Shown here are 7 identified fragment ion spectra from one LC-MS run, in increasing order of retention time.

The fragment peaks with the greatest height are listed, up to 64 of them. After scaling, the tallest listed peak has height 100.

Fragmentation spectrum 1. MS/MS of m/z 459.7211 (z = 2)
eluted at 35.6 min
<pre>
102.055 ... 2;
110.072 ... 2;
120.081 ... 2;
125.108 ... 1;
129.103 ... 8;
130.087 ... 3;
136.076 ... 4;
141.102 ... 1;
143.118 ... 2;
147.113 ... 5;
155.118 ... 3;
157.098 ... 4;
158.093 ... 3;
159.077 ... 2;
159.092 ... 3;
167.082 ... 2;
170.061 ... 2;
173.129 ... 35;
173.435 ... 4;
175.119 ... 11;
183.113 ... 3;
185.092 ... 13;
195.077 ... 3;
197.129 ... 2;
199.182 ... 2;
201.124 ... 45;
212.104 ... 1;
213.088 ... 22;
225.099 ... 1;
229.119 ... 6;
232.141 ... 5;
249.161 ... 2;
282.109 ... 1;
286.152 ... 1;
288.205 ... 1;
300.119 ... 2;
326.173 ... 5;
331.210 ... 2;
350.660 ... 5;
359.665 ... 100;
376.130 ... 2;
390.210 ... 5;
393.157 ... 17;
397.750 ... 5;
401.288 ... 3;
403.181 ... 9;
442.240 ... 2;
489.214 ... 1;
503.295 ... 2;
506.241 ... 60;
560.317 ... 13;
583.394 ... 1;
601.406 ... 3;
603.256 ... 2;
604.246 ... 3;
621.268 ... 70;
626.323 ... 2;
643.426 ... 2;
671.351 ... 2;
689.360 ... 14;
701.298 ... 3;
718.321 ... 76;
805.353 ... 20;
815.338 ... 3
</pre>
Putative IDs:
1. ISPDLC[+58.0055]GR [90%]
Peak annotations:
y1: 175.119
y2: 232.141
y3: 393.157
y4: 506.241
y5: 621.268
y6: 718.321
y6²⁺: 359.665
y7: 805.353
y7²⁺: 403.181
b2: 201.124
y1-NH3: 158.093
y3-NH3: 376.130
y4-NH3: 489.214
y5-H2O: 603.256
y5-NH3: 604.246
y6-NH3: 701.298
y6-H2O²⁺: 350.660
b2-H2O: 183.113
a2: 173.129
SP-CO internal: 157.098
SP-H2O internal: 167.082
SP internal: 185.092
PD internal: 213.088
SPD-H2O internal: 282.109
SPD internal: 300.119
PDL internal: 326.173
Likely also present: DLEGLSQR [z=2] - b2 229.119, y3 390.210, y4 503.295, y5 560.317, y6 689.360

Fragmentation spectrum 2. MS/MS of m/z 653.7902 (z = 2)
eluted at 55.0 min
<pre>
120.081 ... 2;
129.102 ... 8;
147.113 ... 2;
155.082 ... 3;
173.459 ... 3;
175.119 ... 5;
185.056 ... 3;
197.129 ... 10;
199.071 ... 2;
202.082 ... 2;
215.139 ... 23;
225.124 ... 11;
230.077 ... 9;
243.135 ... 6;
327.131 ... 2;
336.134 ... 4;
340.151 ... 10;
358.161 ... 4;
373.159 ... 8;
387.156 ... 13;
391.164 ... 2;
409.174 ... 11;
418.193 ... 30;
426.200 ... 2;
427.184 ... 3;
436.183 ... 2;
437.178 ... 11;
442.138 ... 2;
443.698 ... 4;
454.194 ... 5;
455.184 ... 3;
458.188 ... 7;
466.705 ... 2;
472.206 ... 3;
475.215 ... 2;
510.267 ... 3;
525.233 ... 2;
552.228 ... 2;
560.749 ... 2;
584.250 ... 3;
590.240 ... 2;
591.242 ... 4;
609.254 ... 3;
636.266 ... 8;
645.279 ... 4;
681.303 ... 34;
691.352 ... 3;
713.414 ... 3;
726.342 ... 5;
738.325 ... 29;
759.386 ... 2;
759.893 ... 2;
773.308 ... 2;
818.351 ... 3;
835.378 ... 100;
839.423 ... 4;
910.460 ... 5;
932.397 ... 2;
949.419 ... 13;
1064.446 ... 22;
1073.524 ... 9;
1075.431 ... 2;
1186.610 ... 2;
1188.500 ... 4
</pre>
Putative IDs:
1. ELDNPGPFTC[+58.0055]R [90%]
Peak annotations:
y1: 175.119
y2: 336.134
y3: 437.178
y4: 584.250
y5: 681.303
y6: 738.325
y7: 835.378
y7²⁺: 418.193
y8: 949.419
y8²⁺: 475.215
y9: 1064.446
b2: 243.135
b3: 358.161
b4: 472.206
y7-NH3: 818.351
y8-NH3: 932.397
y8-NH3²⁺: 466.705
b2-H2O: 225.124
b3-H2O: 340.151
b4-H2O: 454.194
b5-NH3: 552.228
b6-NH3: 609.254
a2: 215.139
p-NH3²⁺: 645.279
PG internal: 155.082
DN-CO internal: 202.082
DN internal: 230.077
DNP internal: 327.131
immonium F: 120.081

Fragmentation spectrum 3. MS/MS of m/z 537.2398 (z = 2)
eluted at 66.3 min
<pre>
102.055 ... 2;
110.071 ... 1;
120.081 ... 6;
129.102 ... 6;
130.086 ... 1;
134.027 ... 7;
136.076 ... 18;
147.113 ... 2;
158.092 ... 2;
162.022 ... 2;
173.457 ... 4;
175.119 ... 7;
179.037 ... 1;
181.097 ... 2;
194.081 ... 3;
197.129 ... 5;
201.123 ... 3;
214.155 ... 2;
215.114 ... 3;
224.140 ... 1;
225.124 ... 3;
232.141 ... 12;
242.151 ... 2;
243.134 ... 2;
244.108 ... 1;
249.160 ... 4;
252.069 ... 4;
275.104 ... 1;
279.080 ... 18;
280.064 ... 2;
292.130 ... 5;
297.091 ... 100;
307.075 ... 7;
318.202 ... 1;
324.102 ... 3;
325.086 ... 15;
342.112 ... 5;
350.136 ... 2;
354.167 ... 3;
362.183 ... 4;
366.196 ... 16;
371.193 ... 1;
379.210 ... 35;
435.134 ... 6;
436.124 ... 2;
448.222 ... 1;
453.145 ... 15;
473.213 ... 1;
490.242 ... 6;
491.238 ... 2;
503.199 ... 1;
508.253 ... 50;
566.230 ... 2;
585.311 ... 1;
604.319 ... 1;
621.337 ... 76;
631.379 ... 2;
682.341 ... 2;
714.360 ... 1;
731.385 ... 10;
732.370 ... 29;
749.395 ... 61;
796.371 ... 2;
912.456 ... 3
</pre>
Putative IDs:
1. C[+58.0055]YQLEFGR [90%]
Peak annotations:
y1: 175.119
y2: 232.141
y3: 379.210
y4: 508.253
y5: 621.337
y6: 749.395
y7: 912.456
b2: 325.086
b3: 453.145
b4: 566.230
y1-NH3: 158.092
y2-NH3: 215.114
y3-NH3: 362.183
y4-H2O: 490.242
y6-H2O: 731.385
y6-NH3: 732.370
y6-H2O²⁺: 366.196
y7-NH3²⁺: 448.222
b2-H2O: 307.075
b3-H2O: 435.134
a1: 134.027
a2: 297.091
QL-CO internal: 214.155
LE-H2O internal: 225.124
QL internal: 242.151
LE internal: 243.134
YQ internal: 292.130
QLE internal: 371.193
immonium E: 102.055
immonium F: 120.081
immonium Y: 136.076
y4-H2O iso1: 491.238

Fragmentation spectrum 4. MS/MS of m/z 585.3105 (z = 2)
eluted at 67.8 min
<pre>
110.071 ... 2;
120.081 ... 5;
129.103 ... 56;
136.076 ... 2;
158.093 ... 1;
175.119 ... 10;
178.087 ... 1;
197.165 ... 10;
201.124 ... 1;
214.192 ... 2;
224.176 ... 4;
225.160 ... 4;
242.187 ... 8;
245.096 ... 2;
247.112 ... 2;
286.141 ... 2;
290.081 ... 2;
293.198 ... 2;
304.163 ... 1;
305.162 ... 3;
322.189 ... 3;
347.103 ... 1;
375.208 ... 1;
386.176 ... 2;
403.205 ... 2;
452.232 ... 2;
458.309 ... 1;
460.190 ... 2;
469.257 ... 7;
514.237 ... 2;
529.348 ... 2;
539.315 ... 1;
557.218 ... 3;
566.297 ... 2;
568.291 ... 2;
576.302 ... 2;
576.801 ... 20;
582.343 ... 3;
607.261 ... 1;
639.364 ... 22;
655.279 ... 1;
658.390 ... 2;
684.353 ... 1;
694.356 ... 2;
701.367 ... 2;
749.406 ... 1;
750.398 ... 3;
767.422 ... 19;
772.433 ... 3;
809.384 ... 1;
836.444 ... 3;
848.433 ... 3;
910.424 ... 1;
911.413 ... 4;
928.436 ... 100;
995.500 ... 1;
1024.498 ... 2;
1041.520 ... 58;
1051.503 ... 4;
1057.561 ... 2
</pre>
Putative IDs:
1. KLC[+58.0055]QGLFFR [90%]
Peak annotations:
y1: 175.119
y2: 322.189
y3: 469.257
y4: 582.343
y5: 639.364
y6: 767.422
y7: 928.436
y8: 1041.520
b2: 242.187
b3: 403.205
b6: 701.367
b7: 848.433
b8: 995.500
y1-NH3: 158.093
y2-NH3: 305.162
y3-NH3: 452.232
y6-NH3: 750.398
y7-NH3: 911.413
y8-NH3: 1024.498
b2-H2O: 224.176
b2-NH3: 225.160
b3-NH3: 386.176
b4-NH3: 514.237
a2: 214.192
a3: 375.208
p-H2O²⁺: 576.302
p-NH3²⁺: 576.801
C[+58.0055]Q internal: 290.081
C[+58.0055]QG internal: 347.103
LC[+58.0055]QG internal: 460.190
immonium F: 120.081

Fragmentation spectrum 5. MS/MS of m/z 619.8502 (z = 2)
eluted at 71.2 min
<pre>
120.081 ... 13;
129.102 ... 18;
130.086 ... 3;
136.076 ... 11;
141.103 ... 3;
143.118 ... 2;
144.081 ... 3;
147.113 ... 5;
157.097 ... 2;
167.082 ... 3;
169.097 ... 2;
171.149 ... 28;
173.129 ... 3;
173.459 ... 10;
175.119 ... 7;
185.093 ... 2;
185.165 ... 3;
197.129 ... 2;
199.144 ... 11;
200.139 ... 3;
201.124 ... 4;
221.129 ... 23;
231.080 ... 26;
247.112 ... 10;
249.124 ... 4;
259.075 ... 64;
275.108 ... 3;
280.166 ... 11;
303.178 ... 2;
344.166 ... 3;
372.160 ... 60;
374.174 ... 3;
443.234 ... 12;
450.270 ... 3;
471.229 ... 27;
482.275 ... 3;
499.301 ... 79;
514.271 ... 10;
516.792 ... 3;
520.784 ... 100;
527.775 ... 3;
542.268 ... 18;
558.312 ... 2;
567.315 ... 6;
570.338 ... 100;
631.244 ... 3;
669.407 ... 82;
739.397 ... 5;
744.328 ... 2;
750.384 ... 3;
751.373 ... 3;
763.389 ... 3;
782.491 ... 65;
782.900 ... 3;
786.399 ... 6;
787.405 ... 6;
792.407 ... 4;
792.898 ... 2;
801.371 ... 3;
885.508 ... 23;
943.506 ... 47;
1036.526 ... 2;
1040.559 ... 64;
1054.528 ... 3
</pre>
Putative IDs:
1. VVPC[+58.0055]LVAPVAGR [90%]
Peak annotations:
y1: 175.119
y3: 303.178
y5: 499.301
y6: 570.338
y7: 669.407
y8: 782.491
y9: 943.506
y10: 1040.559
y10²⁺: 520.784
b2: 199.144
y5-NH3: 482.275
a2: 171.149
AP-CO internal: 141.103
AP internal: 169.097
VP internal: 197.129
PC[+58.0055]-CO internal: 231.080
C[+58.0055]L-CO internal: 247.112
PC[+58.0055] internal: 259.075
C[+58.0055]L internal: 275.108
PC[+58.0055]L internal: 372.160
C[+58.0055]LV internal: 374.174
VPC[+58.0055]L internal: 471.229
PC[+58.0055]LVA internal: 542.268

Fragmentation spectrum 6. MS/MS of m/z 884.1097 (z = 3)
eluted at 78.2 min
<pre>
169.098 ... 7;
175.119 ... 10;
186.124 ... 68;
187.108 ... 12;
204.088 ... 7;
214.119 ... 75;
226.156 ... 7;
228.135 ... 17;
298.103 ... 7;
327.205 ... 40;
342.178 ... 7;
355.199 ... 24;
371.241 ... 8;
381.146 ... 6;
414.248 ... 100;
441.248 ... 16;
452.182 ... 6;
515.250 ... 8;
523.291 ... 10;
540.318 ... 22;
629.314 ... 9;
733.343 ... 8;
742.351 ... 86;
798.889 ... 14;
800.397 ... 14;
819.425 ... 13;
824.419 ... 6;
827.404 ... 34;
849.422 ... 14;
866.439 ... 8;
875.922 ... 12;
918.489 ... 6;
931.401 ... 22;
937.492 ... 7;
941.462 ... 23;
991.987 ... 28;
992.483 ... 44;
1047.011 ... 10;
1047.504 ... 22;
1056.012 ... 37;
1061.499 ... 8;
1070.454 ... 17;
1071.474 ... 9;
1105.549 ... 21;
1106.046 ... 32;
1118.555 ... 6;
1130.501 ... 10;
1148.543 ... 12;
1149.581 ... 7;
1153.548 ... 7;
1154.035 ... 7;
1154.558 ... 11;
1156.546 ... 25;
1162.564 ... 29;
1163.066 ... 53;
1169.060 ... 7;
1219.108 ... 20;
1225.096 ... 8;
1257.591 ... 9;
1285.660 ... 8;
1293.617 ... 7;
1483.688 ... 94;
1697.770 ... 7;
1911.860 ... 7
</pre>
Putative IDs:
1. NVINVQTDLGIPETPKPSC[+58.0055]GDPAAR [90%]
Peak annotations:
y1: 175.119
y4: 414.248
y9: 931.401
y11: 1156.546
y12: 1257.591
y14: 1483.688
y14²⁺: 742.351
y15²⁺: 798.889
y16²⁺: 827.404
y18²⁺: 941.462
y19²⁺: 991.987
y20²⁺: 1056.012
y21²⁺: 1105.549
y22²⁺: 1162.564
y23²⁺: 1219.108
b2: 214.119
b3: 327.205
b4: 441.248
b5: 540.318
y14-H2O²⁺: 733.343
y20-H2O²⁺: 1047.011
y20-NH3²⁺: 1047.504
y22-H2O²⁺: 1153.548
b5-NH3: 523.291
b8-H2O: 866.439
a2: 186.124
PA internal: 169.098
PK internal: 226.156
IN internal: 228.135
NVQ internal: 342.178
y19²⁺ iso1: 992.483
y21²⁺ iso1: 1106.046
y22-H2O²⁺ iso1: 1154.035
y22²⁺ iso1: 1163.066

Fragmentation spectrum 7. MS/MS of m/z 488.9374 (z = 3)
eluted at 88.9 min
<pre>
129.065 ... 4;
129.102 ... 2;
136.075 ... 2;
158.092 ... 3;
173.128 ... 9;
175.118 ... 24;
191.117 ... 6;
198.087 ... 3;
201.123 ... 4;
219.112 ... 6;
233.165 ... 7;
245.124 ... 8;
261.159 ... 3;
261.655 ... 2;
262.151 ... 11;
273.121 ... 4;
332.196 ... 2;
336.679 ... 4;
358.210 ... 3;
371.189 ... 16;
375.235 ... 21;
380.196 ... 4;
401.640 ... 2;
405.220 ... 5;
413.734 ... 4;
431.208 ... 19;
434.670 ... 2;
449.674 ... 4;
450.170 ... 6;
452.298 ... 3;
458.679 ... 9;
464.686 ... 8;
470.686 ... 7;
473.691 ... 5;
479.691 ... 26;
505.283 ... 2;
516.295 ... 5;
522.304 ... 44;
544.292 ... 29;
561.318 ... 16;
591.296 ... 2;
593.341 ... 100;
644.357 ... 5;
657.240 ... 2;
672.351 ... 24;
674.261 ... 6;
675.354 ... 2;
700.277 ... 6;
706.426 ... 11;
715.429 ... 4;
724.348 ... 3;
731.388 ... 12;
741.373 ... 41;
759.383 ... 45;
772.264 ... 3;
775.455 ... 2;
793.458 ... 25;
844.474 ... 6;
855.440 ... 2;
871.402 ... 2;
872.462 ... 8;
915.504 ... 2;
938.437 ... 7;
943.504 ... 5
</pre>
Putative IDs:
1. RLC[+58.0055]LQSIAFISR [90%]
Peak annotations:
y1: 175.118
y2: 262.151
y3: 375.235
y4: 522.304
y4²⁺: 261.655
y5: 593.341
y6: 706.426
y7: 793.458
b3: 431.208
b4: 544.292
b5: 672.351
b5²⁺: 336.679
b6: 759.383
b6²⁺: 380.196
b7: 872.462
b8: 943.504
y1-NH3: 158.092
y2-NH3: 245.124
y3-NH3: 358.210
y4-NH3: 505.283
b6-H2O: 741.373
b6-H2O²⁺: 371.189
b7-NH3: 855.440
a4: 516.295
a5: 644.357
a6: 731.388
a7: 844.474
a8: 915.504
SI-CO internal: 173.128
AF-CO internal: 191.117
SI internal: 201.123
AF internal: 219.112
FI-CO internal: 233.165
FI internal: 261.159
IAF internal: 332.196

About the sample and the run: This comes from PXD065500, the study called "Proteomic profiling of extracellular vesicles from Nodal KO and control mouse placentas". Species of origin: Mus musculus. EVs from digested placenta isolated by size exclusion chromatography; proteins stacked in SDS-PAGE gel band, reduced, alkylated, trypsin digested; nanoLC EASY-Spray C18, 3 h gradient, Orbitrap Fusion, HCD. Recorded for this sample: material: placental extracellular vesicles; time: embryonic day 10.5; extract: size exclusion chromatography EVs, gel band. The peptides result from digestion with trypsin. Mass spectrometer: Orbitrap Fusion.